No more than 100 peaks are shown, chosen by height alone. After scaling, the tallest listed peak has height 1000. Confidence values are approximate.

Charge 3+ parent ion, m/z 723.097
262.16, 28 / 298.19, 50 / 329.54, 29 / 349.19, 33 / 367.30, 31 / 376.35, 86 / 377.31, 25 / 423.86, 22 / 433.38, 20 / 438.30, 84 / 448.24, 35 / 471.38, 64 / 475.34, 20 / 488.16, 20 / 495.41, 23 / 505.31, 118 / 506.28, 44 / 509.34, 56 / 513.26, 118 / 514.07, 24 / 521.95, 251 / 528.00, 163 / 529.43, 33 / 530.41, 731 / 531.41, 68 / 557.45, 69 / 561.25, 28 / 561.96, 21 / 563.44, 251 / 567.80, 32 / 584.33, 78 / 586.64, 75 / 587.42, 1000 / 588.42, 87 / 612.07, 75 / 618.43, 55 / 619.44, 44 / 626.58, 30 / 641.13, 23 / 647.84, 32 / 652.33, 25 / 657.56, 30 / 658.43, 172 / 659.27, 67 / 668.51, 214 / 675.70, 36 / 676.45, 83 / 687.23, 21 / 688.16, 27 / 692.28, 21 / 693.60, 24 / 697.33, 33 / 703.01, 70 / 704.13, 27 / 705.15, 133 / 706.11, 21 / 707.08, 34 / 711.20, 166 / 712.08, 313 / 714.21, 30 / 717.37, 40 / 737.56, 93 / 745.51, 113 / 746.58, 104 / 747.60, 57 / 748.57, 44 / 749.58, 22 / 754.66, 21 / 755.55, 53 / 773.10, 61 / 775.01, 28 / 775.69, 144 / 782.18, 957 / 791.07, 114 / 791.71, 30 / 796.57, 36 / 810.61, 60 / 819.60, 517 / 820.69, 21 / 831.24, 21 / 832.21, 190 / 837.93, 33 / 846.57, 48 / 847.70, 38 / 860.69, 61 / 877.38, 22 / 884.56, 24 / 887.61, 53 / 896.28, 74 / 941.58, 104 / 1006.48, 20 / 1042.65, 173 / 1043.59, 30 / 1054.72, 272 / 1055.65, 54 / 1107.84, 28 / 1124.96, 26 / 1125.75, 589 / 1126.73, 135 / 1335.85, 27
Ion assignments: 376.35 = y1; 433.38 = y2; 530.41 = y3; 587.42 = y4; 658.43 = y5; 745.51 = y6; 1042.65 = y9; 521.95 = y9++; 557.45 = y10++; 707.08 = y13++; 626.58 = b4; 755.55 = b5; 884.56 = b6; 941.58 = b7; 1054.72 = b8; 528.00 = b8++; 1125.75 = b9; 563.44 = b9++; 1335.85 = b11; 668.51 = b11++; 712.08 = b12++; 791.07 = b14++; 819.60 = b15++; 737.56 = b5-H2O; 782.18 = b14-H2O++; 377.31 = y1 M+1; 531.41 = y3 M+1; 588.42 = y4 M+1; 659.27 = y5 M+1; 1043.59 = y9 M+1; 1055.65 = b8 M+1; 1126.73 = b9 M+1
Matches:
1. [TMT6plex]-VLLAEEGIAPLSSAGPGK[TMT6plex] (confidence 99%)
Formula: C92[13C]8H169N21[15N]2O29
Theoretical neutral mass: 2166.2666 Da
Bond coverage: 13 of 17
Observed mass: 2166.269 Da
Order not shown by the fragments: V1-A4, P10-L11

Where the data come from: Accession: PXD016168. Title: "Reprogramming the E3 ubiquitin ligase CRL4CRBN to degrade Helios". Biological source: Homo sapiens. Recorded for this sample: run type: fraction series; strain: Jurkat; material: cells; health: T-cell acute lymphoblastic leukemia cell line; time: 4 hours; tmt channels: vehicle (DMSO) x3, ALV1 1 µM, ALV2 1 µM; fraction: 21. Peptides were generated by digestion with trypsin. MS/MS on Orbitrap Fusion Lumos, fragmentation by CID. Fragment masses are of low resolution, good to about 0.5 m/z.